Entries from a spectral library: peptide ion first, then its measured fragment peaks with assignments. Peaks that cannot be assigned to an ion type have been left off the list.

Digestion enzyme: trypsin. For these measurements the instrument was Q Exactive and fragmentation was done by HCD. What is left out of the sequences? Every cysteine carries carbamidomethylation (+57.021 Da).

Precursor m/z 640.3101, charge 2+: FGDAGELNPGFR
102.055	9	imm E
120.081	100	imm F
175.119	24	y1
177.102	11	a2
205.097	18	b2
244.092	7	GDA internal
320.124	57	b3
363.167	11	a4
391.161	8	b4
436.219	13	y8-H2O 2+
476.262	51	y4
590.306	34	y5
703.391	40	y6
832.430	16	y7
871.433	12	y8-H2O
889.452	58	y8
960.493	21	y9
1075.522	14	y10
1132.539	14	y11
Reliability: 99%

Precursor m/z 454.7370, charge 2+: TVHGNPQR
74.061	1	a1
101.071	1	imm Q
110.072	20	imm H
173.129	23	a2
175.119	4	y1
195.088	3	HG internal
201.124	4	b2
237.134	1	VH internal
309.132	2	HGN internal
320.172	3	b3-H2O
338.182	9	b3
346.171	2	y6-NH3 2+
354.681	100	y6 2+
383.204	1	y3-NH3
400.230	6	y3
404.216	5	y7 2+
445.731	2	precursor-H2O 2+
509.247	1	b5
514.275	4	y4
571.295	31	y5
708.354	18	y6
Reliability: 90%

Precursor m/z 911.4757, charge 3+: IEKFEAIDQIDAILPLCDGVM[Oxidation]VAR
211.144	6	LP internal
215.139	4	a2
229.118	4	ID internal
243.133	4	b2
244.092	6	DQ internal
246.156	4	y2
300.155	5	AID internal
357.177	5	IDQ internal
535.277	6	y10-CH4SO 2+
567.276	38	y10 2+
623.818	11	y11 2+
647.344	4	b5
648.350	11	y6
651.833	9	b11 2+
652.339	9	b11 2+ isotope
687.352	9	b12 2+
718.380	7	b6
763.375	9	y7
831.463	12	b7
859.412	6	y8-CH4SO
923.405	18	y8
946.497	5	b8
972.488	4	y9-CH4SO
1036.491	6	y9
1069.548	34	y10-CH4SO
1074.547	7	b9
1133.545	100	y10
1182.631	5	y11-CH4SO
1246.629	18	y11
1373.697	16	b12
1486.778	13	b13
1599.865	8	b14
Reliability: 99%

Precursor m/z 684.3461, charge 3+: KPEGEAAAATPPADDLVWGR
159.077	3	EG-CO internal
175.119	4	y1
187.071	2	EG internal
232.141	3	y2
266.150	1	PPA internal
377.690	2	b8 2+
381.177	2	PPAD internal
399.152	3	PADD internal
413.213	3	b9 2+
418.216	4	y3
454.730	2	b10-H2O 2+
463.732	3	b10 2+
496.205	3	PPADD internal
503.255	3	b11-H2O 2+
514.762	14	y9 2+
517.289	3	y4
541.264	1	b5
555.239	3	PEGEAA internal
563.288	100	y10 2+
612.301	3	b6
630.372	5	y5
678.341	4	precursor-H2O 3+
678.675	6	precursor-NH3 3+
745.399	4	y6
754.373	16	b8
825.410	19	b9
860.425	5	y7
908.447	9	b10-H2O
926.458	27	b10
931.462	5	y8
1028.515	34	y9
1125.568	28	y10
Reliability: 99%

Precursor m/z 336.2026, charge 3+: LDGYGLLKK
84.082	9	imm K-NH3
86.097	100	imm L/I
88.040	4	imm D
129.103	16	y1-H2O
130.087	5	y1-NH3
136.076	38	imm Y
145.061	4	DG-CO internal
147.113	10	y1
173.056	4	DG internal
193.097	17	GY-CO internal
201.124	5	a2
221.092	3	GY internal
229.118	3	b2
242.186	5	LK internal
275.208	6	y2
284.198	2	GLL internal
361.234	7	y6 2+
388.293	5	y3
389.745	13	y7 2+
393.141	2	DGYG internal
438.253	5	y8-H2O 2+
447.258	15	y8 2+
501.377	3	y4
506.225	2	b5
558.398	22	y5
721.461	3	y6
Reliability: 99%